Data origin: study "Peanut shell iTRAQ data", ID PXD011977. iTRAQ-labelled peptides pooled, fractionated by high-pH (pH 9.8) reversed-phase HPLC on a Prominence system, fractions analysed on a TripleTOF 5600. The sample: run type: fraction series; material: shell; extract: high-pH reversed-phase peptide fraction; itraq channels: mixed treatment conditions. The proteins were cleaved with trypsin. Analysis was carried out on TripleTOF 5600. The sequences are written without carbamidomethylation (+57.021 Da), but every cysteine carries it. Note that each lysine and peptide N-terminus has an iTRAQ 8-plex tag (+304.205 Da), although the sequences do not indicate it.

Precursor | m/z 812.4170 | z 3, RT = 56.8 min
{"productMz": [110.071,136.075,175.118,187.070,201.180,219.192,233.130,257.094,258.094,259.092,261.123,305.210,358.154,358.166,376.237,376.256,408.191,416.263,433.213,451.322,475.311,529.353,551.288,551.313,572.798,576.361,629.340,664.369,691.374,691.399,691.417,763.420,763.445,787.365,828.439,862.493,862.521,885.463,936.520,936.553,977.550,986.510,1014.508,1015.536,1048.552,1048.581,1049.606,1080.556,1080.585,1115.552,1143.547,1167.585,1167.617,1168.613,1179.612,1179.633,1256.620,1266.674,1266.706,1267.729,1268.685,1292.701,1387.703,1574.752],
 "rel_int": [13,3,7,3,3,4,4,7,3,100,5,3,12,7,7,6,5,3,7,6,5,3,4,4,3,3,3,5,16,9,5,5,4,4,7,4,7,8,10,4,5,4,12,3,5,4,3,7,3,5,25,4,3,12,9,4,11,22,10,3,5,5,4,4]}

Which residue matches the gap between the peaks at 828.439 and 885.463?
The match is glycine (G): gap 57.024, residue mass 57.021.

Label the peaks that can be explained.
175.118 [y1+]; 551.288 [y5+]; 664.369 [y6+]; 763.445 [y7+]; 862.521 [y8+]; 977.550 [y9+]; 1048.581 [y10+]; 1179.612 [y11+]; 1292.701 [y12+]; 376.256 [b1+]; 475.311 [b2+]; 576.361 [b3+]; 691.399 [b4+]; 828.439 [b5+]; 885.463 [b6+]; 1014.508 [b7+]; 1143.547 [b8+]; 1256.620 [b9+]; 1387.703 [b10+]; 787.365 [b12++]; 986.510 [a7+]; 1115.552 [a8+]; 110.071 [imm H]; 305.210 [cleaved tag]

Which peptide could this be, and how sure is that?
AVTDHGEELMADVVLFATGR, probability 0.99

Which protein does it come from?
Glutathione reductase (Ahy_A05g021745, A0A445CYF4), residues 277 to 296.

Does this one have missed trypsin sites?
No missed sites.

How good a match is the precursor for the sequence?
Calculation gives m/z 812.4229, hence an error of -7.3 ppm.